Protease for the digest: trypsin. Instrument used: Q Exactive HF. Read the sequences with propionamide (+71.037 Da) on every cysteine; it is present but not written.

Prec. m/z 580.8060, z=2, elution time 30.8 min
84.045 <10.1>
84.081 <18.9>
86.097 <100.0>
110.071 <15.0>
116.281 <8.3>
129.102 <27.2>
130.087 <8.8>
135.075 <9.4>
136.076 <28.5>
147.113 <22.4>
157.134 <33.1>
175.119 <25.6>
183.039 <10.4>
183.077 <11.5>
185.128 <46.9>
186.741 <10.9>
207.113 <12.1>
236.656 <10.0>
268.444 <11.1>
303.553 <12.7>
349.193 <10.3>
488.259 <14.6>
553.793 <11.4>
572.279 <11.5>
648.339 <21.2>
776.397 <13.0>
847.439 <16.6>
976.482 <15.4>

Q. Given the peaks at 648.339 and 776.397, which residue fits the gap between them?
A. A gap of 128.058 fits glutamine (Q), residue mass 128.059.

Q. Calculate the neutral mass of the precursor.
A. 1159.597 Da, obtained as 2 × (m/z − 1.00728).

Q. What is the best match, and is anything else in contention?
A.
1. LAEAQGEIAMK [90%]

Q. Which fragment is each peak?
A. imm. E-H2O (84.045) | imm. K-NH3 (84.081) | imm. L/I (86.097) | y1-H2O (129.102) | y1-NH3 (130.087) | y1 (147.113) | a2 (157.134) | b2 (185.128) | y3 (349.193) | y6 (648.339) | y7 (776.397) | y8 (847.439) | y9 (976.482)

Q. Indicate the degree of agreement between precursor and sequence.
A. The calculated m/z equals 580.8026; accordingly, the error equals +5.8 ppm.

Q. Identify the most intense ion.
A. Ion: imm. L/I. m/z: 86.097. Corresponds to the immonium ion of leucine or isoleucine.